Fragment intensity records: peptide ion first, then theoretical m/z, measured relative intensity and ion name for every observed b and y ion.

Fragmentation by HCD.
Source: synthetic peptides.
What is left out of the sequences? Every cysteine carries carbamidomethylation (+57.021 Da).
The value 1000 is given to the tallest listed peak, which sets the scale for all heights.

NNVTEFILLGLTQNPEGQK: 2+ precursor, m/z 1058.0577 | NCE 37
[147.11, 90] "y1+",[229.09, 760] "b2+",[328.16, 460] "b3+",[332.19, 350] "y3+",[429.21, 100] "b4+",
[461.24, 80] "y4+",[558.29, 1000] "y5+",[672.33, 320] "y6+",[705.32, 140] "b6+",[800.39, 100] "y7+",
[818.40, 60] "b7+",[901.44, 200] "y8+",[1014.52, 60] "y9+",[1071.54, 280] "y10+",[1184.63, 100] "y11+",
[1297.71, 130] "y12+"

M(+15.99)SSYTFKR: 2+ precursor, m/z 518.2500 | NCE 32
[175.12, 370] "y1+",[235.07, 530] "b2+",[276.17, 80] "y4++",[303.21, 110] "y2+",[322.11, 90] "b3+",
[357.70, 80] "y5++",[401.22, 180] "y6++",[444.73, 120] "y7++",[450.28, 290] "y3+",[551.33, 760] "y4+",
[714.39, 710] "y5+",[801.43, 1000] "y6+",[888.46, 560] "y7+"

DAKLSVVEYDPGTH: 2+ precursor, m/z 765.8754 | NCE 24
[156.08, 140] "y1+",[257.12, 30] "y2+",[314.15, 10] "y3+",[315.17, 90] "b3+",[411.20, 1000] "y4+",
[428.25, 220] "b4+",[515.28, 80] "b5+",[526.23, 70] "y5+",[614.35, 120] "b6+",[672.84, 100] "y12++",
[689.29, 80] "y6+",[708.36, 90] "y13++",[713.42, 80] "b7+",[818.33, 140] "y7+",[842.46, 50] "b8+",
[917.40, 190] "y8+",[1005.53, 40] "b9+",[1016.47, 80] "y9+",[1103.50, 210] "y10+",[1120.55, 350] "b10+",
[1216.58, 100] "y11+",[1217.60, 30] "b11+",[1375.67, 20] "b13+"

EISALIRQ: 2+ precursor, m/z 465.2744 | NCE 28
[147.08, 40] "y1+",[243.13, 90] "b2+",[265.18, 30] "y4++",[300.70, 10] "y5++",[303.18, 170] "y2+",
[344.21, 20] "y6++",[392.24, 20] "b7++",[401.20, 20] "b4+",[416.26, 370] "y3+",[529.35, 440] "y4+",
[600.38, 220] "y5+",[687.41, 1000] "y6+",[783.47, 20] "b7+",[800.50, 30] "y7+"

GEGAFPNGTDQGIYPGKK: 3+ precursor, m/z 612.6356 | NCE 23
[187.07, 250] "b2+",[244.09, 120] "b3+",[315.13, 110] "b4+",[429.28, 50] "y4+",[445.76, 20] "y8++",
[462.20, 100] "b5+",[592.35, 40] "y5+",[639.33, 30] "y12++",[687.85, 1000] "y13++",[761.39, 540] "y14++",
[796.91, 80] "y15++",[825.42, 910] "y16++",[890.51, 20] "y8+"

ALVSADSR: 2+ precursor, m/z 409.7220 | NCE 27
[175.12, 20] "y1+",[185.13, 590] "b2+",[262.15, 430] "y2+",[284.20, 50] "b3+",[317.66, 60] "y6++",
[377.18, 50] "y3+",[448.22, 170] "y4+",[535.25, 1000] "y5+",[634.32, 970] "y6+",[747.40, 10] "y7+"

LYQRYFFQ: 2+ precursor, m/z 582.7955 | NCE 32
[147.08, 830] "y1+",[277.15, 130] "b2+",[294.14, 360] "y2+",[561.31, 200] "b4+",[724.38, 150] "b5+",
[760.38, 240] "y5+",[871.45, 790] "b6+",[888.44, 1000] "y6+",[1018.51, 340] "b7+",[1051.50, 410] "y7+"

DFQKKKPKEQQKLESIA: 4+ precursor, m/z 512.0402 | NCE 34
[203.14, 160] "y2+",[263.10, 160] "b2+",[388.23, 150] "b6++",[391.16, 110] "b3+",[419.90, 20] "b10+++",
[424.24, 20] "y11+++",[436.75, 20] "b7++",[462.59, 30] "b11+++",[500.80, 80] "b8++",[505.29, 90] "b12+++",
[542.98, 190] "b13+++",[565.32, 190] "b9++",[586.00, 220] "b14+++",[595.02, 60] "y15+++",[615.01, 1000] "b15+++",
[629.35, 90] "b10++",[635.85, 30] "y11++",[644.04, 390] "y16+++",[647.35, 170] "b5+",[652.70, 110] "b16+++",
[693.38, 210] "b11++",[699.90, 30] "y12++",[757.43, 170] "b12++",[775.45, 80] "b6+",[813.97, 110] "b13++",
[878.49, 110] "b14++",[922.01, 90] "b15++"